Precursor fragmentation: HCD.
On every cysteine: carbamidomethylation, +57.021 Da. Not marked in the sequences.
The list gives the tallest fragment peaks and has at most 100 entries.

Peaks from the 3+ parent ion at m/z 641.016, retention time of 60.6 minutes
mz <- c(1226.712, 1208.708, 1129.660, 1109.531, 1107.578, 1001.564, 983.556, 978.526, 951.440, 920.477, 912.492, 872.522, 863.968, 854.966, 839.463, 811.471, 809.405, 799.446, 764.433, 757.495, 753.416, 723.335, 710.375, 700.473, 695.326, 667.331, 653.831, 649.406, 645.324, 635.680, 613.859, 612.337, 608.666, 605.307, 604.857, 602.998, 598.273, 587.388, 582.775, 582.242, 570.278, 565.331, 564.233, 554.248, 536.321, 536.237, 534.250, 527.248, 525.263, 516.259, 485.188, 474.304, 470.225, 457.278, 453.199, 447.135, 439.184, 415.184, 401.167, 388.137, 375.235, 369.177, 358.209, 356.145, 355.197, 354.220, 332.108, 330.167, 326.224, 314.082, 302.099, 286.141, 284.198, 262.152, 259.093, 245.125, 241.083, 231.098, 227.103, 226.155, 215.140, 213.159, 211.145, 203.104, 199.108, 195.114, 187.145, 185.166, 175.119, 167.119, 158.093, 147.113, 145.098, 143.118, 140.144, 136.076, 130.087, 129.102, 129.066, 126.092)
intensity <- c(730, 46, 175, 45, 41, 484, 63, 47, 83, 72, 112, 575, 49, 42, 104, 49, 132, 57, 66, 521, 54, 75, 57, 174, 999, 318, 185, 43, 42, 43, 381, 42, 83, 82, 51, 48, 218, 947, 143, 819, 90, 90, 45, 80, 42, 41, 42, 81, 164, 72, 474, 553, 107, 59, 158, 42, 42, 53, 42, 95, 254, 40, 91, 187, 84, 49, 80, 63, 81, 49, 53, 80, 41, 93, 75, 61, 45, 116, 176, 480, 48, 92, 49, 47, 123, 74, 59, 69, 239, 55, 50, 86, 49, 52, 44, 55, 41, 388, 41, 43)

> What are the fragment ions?
- 175.119: y1+ +R
- 262.152: y2+ +S
- 375.235: y3+ +L
- 474.304: y4+ +V
- 587.388: y5+ +L
- 700.473: y6+ +I
- 757.495: y7+ +G
- 872.522: y8+ +D
- 1001.564: y9+ +E
- 1129.660: y10+ +K
- 565.331: y10++
- 1226.712: y11+ +P
- 613.859: y11++
- 799.446: y14++ +EEI
- 863.968: y15++ +E
- 912.492: y16++ +P
- 608.666: y16+++
- 195.114: b2+ +PP
- 453.199: b4+ +EE
- 582.242: b5+ +E
- 695.326: b6+ +I
- 920.477: b8+ +PK
- 525.263: b9++ +E
- 582.775: b10++ +D
- 158.093: y1-NH3+
- 245.125: y2-NH3+
- 358.209: y3-NH3+
- 457.278: y4-NH3+
- 983.556: y9-H2O+
- 1208.708: y11-H2O+
- 604.857: y11-H2O++
- 854.966: y15-H2O++
- 564.233: b5-H2O+
- 516.259: b9-H2O++
- 167.119: a2+
- 554.248: a5+
- 667.331: a6+
- 185.166: internal LV-CO
- 199.108: internal PE-CO
- 211.145: internal IP
- 213.159: internal LV
- 226.155: internal PK
- 227.103: internal PE
- 231.098: internal EE-CO
- 241.083: internal EE-H2O
- 259.093: internal EE
- 284.198: internal GIL
- 286.141: internal DGI
- 302.099: internal EDG
- 355.197: internal PKE
- 356.145: internal PEE
- 388.137: internal EEE
- 415.184: internal EDGI
- 470.225: internal PKED
- 485.188: internal PEEE
- 527.248: internal PKEDG
- 598.273: internal PEEEI

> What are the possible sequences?
* PPEEEIPKEDGILVLSR (high)